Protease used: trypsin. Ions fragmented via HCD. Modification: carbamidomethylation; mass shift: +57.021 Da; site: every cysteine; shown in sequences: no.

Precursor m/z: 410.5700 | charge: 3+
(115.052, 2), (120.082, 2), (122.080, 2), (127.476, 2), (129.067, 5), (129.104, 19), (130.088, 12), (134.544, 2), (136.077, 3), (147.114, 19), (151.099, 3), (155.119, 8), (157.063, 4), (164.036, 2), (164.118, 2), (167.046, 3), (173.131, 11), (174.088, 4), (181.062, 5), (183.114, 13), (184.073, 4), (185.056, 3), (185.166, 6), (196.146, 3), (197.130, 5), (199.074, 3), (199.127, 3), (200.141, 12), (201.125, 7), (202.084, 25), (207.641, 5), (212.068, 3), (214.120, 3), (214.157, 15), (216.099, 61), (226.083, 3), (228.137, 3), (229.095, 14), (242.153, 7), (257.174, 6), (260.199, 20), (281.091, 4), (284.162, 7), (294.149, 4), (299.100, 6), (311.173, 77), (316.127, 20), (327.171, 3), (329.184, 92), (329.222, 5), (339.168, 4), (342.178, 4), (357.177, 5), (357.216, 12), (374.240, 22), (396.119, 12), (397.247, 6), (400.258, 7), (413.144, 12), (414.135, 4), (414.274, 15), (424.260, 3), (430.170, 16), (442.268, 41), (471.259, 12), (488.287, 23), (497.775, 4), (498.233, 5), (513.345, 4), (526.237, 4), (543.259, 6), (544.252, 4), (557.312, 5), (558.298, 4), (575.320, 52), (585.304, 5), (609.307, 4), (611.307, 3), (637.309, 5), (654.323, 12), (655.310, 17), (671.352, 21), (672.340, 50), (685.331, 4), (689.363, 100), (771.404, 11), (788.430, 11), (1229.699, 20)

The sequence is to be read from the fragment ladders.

A neutral mass of 1228.688 Da follows from the precursor at m/z 410.5700 with charge 3+.

From a start of water plus a proton (19.018), the y ions read from the C-terminal end:
y1 147.114: +128.096 = K
y2 260.199: +113.085 = L/I
y3 374.240: +114.041 = N
y4 488.287: +114.047 = N
y5 575.320: +87.033 = S
y6 689.363: +114.043 = N
y7 788.430: +99.067 = V
Step from the final y ion to the whole peptide (MH+): 441.27 = a stretch of undetermined residues

From the N-terminus, the b series, with one proton (1.007) as its origin:
b2 201.125: +200.118 = possibly L/I + S, or T + V
b3 329.184: +128.059 = Q
b4 442.268: +113.084 = L/I

Combined: [gap 200.118]QLVNSNNLK. These steps give only the mass of each gap. Any L could be I.

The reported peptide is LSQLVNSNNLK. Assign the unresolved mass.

Gap 200.118 -> LS (200.116)
Whole peptide: calculated 1228.678 Da, measured 1228.688.

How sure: 99%
Peak annotations: y1-H2O 129.104, y1-NH3 130.088, y1 147.114, a2 173.131, int NS-CO 174.088, b2-H2O 183.114, int NS-H2O 184.073, int NL-CO 200.141, b2 201.125, int NS 202.084, int VN 214.120, int QL-CO 214.157, int SQ 216.099, int NL 228.137, int NN 229.095, int QL 242.153, y2 260.199, b3-H2O 311.173, int NSN 316.127, b3 329.184, int NNL 342.178, y3-NH3 357.216, y3 374.240, a4 414.274, b4-H2O 424.260, int NSNN 430.170, b4 442.268, y4-NH3 471.259, y4 488.287, y5-H2O 557.312, y5-NH3 558.298, y5 575.320, y6-H2O 671.352, y6-NH3 672.340, y6 689.363, y7-NH3 771.404, y7 788.430, precursor 1229.699